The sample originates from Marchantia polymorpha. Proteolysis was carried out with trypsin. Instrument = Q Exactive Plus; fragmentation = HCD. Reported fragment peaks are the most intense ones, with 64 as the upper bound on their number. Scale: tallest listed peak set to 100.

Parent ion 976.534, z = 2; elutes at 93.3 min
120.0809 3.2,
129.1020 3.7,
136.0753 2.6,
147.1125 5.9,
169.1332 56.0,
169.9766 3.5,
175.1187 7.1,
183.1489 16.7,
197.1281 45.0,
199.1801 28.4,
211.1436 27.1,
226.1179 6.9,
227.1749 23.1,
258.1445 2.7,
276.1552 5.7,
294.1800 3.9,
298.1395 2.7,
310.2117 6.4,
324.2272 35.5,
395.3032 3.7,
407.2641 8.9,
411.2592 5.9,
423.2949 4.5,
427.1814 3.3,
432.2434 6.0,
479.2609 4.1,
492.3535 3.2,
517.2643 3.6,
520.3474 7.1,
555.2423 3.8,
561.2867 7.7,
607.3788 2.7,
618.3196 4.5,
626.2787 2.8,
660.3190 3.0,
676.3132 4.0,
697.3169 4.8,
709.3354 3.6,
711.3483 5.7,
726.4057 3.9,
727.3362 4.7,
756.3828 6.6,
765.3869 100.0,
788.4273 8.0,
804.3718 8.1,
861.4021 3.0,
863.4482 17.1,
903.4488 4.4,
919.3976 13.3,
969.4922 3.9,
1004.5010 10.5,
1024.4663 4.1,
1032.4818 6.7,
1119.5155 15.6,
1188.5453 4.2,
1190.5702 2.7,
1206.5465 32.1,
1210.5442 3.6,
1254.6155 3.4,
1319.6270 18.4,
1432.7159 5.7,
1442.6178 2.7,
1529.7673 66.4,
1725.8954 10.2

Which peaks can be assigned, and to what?
y1	147.1125
y2	276.1552
y4	432.2434
y5	561.2867
y6	676.3132
y7	804.3718
y8	919.3976
y9	1032.4818
y10	1119.5155
y11	1206.5465
y12	1319.6270
y12²⁺	660.3190
y13	1432.7159
y14	1529.7673
y14²⁺	765.3869
y16	1725.8954
y16²⁺	863.4482
b2	227.1749
b3	324.2272
b4	423.2949
b5	520.3474
y1-H2O	129.1020
y2-H2O	258.1445
y11-H2O	1188.5453
y14-H2O²⁺	756.3828
a2	199.1801
a4	395.3032
a5	492.3535
int PV-CO	169.1332
int IP-CO	183.1489
int PV	197.1281
int IP	211.1436
int PVP	294.1800
int IPV	310.2117
int IPVP	407.2641
int PLLS	411.2592
int PVPLLS	607.3788

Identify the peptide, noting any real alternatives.
LIPVPLLSSLDQDEGVEK (near certain, 99%)